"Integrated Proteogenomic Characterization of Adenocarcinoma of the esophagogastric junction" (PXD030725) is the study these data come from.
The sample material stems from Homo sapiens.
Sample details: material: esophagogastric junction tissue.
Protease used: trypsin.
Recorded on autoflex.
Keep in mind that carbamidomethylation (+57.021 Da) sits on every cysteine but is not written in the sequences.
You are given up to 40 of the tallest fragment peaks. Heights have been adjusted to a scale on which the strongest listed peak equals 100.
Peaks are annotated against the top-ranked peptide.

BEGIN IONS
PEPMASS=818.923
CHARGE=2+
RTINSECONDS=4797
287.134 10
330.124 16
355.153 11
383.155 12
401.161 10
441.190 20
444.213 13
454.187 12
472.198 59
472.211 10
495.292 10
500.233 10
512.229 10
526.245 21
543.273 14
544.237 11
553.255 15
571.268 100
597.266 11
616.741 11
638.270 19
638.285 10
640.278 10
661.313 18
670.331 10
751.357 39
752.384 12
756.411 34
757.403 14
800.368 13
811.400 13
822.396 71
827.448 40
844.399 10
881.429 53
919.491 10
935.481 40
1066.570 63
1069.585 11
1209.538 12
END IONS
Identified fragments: 571.268 (b(6)); 1066.570 (y(11)); 472.198 (b(5)); 881.429 (b(10)); 827.448 (y(8)); 756.411 (y(7)); 330.124 (b(3)); 553.255 (b(6)-H2O); 543.273 (a(6)); 454.187 (b(5)-H2O); 383.155 (b(4)-H2O); 401.161 (b(4)); 512.229 (internal PDDLA)
Best candidate: EEAAAVPAAAPDDLALL
Reliability: good
Modifications: none; Molecular formula: C72H117N17O26; Intensity explained: 49%; Backbone bonds with an ion: 6 of 16; Organism: Homo sapiens; Precursor neutral mass: 1635.831 Da; Peptide ends: one end was not made by the enzyme; Order not fixed by the main ion series: E1-A3, P7-A9, P11-L17